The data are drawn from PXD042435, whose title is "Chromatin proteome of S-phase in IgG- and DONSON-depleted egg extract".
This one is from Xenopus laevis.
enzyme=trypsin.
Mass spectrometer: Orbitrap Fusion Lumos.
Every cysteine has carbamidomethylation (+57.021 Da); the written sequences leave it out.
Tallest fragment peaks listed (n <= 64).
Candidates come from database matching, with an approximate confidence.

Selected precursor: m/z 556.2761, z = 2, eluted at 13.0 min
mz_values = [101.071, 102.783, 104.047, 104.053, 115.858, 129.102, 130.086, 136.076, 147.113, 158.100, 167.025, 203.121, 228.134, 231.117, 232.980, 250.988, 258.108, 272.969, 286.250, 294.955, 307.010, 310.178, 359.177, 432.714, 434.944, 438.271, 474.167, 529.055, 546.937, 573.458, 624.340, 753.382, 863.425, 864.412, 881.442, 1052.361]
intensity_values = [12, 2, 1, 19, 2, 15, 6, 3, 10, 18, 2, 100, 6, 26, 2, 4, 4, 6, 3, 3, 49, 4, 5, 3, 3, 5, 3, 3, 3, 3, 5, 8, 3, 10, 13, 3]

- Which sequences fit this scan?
  MVQEADKYK, secure, 99%

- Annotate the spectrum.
  * 101.071 = immonium Q
* 104.053 = immonium M
* 129.102 = y1-H2O
* 130.086 = y1-NH3
* 136.076 = immonium Y
* 147.113 = y1
* 203.121 = a2
* 228.134 = internal-VQ
* 231.117 = b2
* 258.108 = internal-QE
* 310.178 = y2
* 359.177 = b3
* 432.714 = y7-NH3^2
* 438.271 = y3
* 624.340 = y5
* 753.382 = y6
* 863.425 = y7-H2O
* 864.412 = y7-NH3
* 881.442 = y7

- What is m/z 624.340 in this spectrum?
  Identity of m/z 624.340: y5 - the last 5 residues (ADKYK), charge 1+.